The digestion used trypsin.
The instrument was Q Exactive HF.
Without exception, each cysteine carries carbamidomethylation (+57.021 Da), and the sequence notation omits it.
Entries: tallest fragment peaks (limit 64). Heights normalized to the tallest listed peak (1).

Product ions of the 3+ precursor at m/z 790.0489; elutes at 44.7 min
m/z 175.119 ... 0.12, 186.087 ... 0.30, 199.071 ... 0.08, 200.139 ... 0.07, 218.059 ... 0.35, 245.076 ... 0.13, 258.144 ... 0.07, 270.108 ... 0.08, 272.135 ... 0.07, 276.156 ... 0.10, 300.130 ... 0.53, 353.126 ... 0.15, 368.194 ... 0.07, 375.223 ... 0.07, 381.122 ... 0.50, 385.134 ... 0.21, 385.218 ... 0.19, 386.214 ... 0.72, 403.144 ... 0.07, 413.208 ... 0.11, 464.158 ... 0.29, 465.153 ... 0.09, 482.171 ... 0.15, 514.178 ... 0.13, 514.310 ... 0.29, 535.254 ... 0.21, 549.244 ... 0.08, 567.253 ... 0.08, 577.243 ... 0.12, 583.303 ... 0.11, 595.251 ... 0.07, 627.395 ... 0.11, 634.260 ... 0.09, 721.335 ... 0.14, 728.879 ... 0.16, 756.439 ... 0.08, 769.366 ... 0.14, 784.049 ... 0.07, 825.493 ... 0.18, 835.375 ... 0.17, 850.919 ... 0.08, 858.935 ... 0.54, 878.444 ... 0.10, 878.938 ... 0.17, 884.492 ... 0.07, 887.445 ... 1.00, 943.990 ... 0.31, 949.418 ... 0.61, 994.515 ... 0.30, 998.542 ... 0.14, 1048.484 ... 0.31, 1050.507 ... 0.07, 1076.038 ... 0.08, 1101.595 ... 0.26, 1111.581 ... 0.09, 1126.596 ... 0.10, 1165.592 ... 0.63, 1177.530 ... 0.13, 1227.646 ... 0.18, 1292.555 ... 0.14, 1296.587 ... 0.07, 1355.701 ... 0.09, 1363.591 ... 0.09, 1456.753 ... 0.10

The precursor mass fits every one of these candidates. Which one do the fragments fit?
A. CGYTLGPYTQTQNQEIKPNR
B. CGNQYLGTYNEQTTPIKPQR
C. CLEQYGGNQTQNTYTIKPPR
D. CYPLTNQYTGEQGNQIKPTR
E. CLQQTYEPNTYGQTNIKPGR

A fits best. Matched fragment ions of the b and y series: 21 for A, 3 for B, 1 for C, 2 for D and 1 for E.

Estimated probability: 0.99
Marked peaks:
y1: 175.12
b2: 218.06
y2-NH3: 272.14
a3: 353.13
b3: 381.12
y3: 386.21
b4-H2O: 464.16
b4: 482.17
y4: 514.31
b5-H2O: 577.24
b5: 595.25
y5: 627.40
b6-H2O: 634.26
y12++: 728.88
y6: 756.44
parent-H2O+++: 784.05
y14++: 858.94
y15-H2O++: 878.44
y15-NH3++: 878.94
y7: 884.49
y15++: 887.45
y16++: 943.99
y17++: 994.52
y8: 998.54
y18++: 1076.04
y9: 1126.60
y10: 1227.65
y11: 1355.70
y12: 1456.75
Another precursor seems to contribute: ESADEVNNWCVEK/2 at m/z 790.34, with y2 276.16, y3 375.22, b4 403.14, y4 535.25, y5 721.34, y6 835.38, y7 949.42, y8 1048.48, y9 1177.53, y10 1292.56, y11 1363.59